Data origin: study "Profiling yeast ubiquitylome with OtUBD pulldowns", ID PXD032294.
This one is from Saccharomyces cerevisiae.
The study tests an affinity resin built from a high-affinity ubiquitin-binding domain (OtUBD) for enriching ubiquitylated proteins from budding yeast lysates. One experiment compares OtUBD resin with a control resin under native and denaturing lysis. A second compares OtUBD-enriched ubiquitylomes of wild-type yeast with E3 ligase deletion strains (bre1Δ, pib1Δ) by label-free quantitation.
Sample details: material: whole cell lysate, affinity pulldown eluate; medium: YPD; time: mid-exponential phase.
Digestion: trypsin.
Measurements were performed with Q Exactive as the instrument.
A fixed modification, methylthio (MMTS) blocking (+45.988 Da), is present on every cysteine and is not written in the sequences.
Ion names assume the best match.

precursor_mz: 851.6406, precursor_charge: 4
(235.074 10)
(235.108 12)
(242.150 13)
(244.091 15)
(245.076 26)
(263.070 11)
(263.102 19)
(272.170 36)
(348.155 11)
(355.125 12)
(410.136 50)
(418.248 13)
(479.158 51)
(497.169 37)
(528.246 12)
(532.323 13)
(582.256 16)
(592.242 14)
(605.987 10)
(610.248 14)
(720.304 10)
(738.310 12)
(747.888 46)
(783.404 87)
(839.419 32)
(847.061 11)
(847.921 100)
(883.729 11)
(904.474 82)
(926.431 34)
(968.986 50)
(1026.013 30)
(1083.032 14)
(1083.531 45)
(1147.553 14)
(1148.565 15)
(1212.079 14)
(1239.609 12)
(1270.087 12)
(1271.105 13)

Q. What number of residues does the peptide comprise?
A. A total of 28 residues.

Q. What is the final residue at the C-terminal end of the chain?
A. R = arginine.

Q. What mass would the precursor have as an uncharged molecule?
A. Taking the proton mass 1.00728 off the m/z and then multiplying by 4 gives 3402.533 Da.

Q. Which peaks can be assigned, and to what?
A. 532.323: y4, 418.248: y6++ +FR, 747.888: y12++, 783.404: y13++ +A, 847.921: y14++ +E, 904.474: y15++ +L, 968.986: y16++ +E, 1026.013: y17++ +N, 1083.032: y18++ +N, 1147.553: y19++ +E, 1212.079: y20++ +E, 263.102: b2 +FD, 410.136: b3 +M(ox), 497.169: b4 +S, 610.248: b5 +L, 738.310: b6 +Q, 839.419: y14-NH3++, 479.158: b4-H2O, 592.242: b5-H2O, 720.304: b6-H2O, 235.108: a2, 582.256: a5, 235.074: int. M(ox)S, 242.150: int. LQ, 244.091: int. QD, 245.076: int. DE, 263.070: int. DM(ox), 348.155: int. M(ox)SL

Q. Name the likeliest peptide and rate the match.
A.
  FDM(ox)SLQQDEENNELEAGEKSEEFRPFIR, very strong, 99%